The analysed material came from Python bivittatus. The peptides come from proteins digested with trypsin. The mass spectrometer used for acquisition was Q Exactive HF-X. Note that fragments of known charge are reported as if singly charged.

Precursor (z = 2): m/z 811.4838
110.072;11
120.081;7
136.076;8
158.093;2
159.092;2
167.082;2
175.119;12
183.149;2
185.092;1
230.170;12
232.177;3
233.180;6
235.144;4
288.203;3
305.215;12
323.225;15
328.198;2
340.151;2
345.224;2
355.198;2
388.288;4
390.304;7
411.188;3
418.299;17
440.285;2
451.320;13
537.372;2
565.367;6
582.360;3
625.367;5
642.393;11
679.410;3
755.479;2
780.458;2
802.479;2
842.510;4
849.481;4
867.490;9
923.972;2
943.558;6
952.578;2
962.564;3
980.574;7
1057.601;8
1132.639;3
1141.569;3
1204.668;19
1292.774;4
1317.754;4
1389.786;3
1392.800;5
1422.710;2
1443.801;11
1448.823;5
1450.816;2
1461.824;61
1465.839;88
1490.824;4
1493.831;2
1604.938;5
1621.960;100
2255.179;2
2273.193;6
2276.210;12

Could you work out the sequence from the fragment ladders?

A precursor at m/z 811.4838 with charge 2+ means a neutral mass of 1620.953 Da.

Here is the y series, read from the C-terminus and starting from water plus a proton (19.018):
y1 175.119: +156.101 = R
y2 288.203: +113.084 = L/I
y3 345.224: +57.021 = G
y 642.393: +297.169 = residues left unassigned
y 755.479: +113.086 = L/I
y 842.510: +87.031 = S
y 943.558: +101.048 = T
y 1057.601: +114.043 = N
y 1204.668: +147.067 = F
Taking the last y ion from MH+ leaves 417.29 = L/I with the terminal +304.21

The b series goes from the N-terminus, and its starting value is a proton (1.007):
b1 418.299: +417.292 = L/I with the terminal +304.21
b2 565.367: +147.068 = F
b3 679.410: +114.043 = N
b4 780.458: +101.048 = T
b5 867.490: +87.032 = S
b6 980.574: +113.084 = L/I

These steps get as far as [+304.2071]-LFNTSL<gap 297.169>GLR, leaving the gaps open. Any L could be I.

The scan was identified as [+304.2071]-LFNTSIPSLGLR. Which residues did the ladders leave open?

Gap 297.169 -> PSL (297.169)
Calculated mass 1620.952 Da; observed 1620.953 Da.

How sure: confident, 99%
Peak annotations: immonium F at 120.08; y1-NH3 at 158.09; y1 at 175.12; y2 at 288.20; tag ion at 305.22; y3-NH3 at 328.20; y3 at 345.22; internal PSLG at 355.20; a1 at 390.30; b1 at 418.30; a2 at 537.37; b2 at 565.37; y6-NH3 at 625.37; y6 at 642.39; b3 at 679.41; y7 at 755.48; b4 at 780.46; parent-H2O++ at 802.48; y8 at 842.51; b5-H2O at 849.48; b5 at 867.49; y9 at 943.56; a6 at 952.58; b6-H2O at 962.56; b6 at 980.57; y10 at 1057.60; y11 at 1204.67; parent at 1621.96